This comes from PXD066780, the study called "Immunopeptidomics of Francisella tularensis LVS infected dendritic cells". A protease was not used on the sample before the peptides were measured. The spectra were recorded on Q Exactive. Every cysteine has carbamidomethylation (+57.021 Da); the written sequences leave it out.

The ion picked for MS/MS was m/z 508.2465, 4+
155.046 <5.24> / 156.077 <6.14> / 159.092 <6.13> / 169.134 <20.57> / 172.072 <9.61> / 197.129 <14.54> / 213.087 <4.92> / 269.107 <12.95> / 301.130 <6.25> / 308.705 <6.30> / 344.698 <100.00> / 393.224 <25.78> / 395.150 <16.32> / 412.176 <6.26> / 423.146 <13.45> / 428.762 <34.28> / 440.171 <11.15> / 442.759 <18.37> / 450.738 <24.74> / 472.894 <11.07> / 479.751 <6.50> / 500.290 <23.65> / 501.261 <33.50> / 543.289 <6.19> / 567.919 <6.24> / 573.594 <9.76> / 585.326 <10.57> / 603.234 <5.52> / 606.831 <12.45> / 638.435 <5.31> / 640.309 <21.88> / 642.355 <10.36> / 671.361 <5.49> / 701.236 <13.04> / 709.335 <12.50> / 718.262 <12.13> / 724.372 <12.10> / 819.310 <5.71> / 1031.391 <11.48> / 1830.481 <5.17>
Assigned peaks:
b2-NH3: 155.05
b2: 172.07
y2-H2O: 197.13
a4: 412.18
b4-NH3: 423.15
b4: 440.17
y8(2+): 500.29
b14(3+): 573.59
b5: 603.23
b6-NH3: 701.24
b6: 718.26
b7: 819.31
b9: 1031.39
Rank 1: GNMHYDTPDIRRFDPVP, probable
Mods: none | Molecular formula: C89H132N26O27S | Monoisotopic mass: 2028.9476 Da | Error: +4.6 ppm | Intensity explained: 24% | Cleavages seen: 7 of 16 | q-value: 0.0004 | Source protein: Neuropilin-2 (Nrp2, O35375) | Residues: 551-567 | Protein's organism: Mus musculus | Neutral mass: 2028.957 Da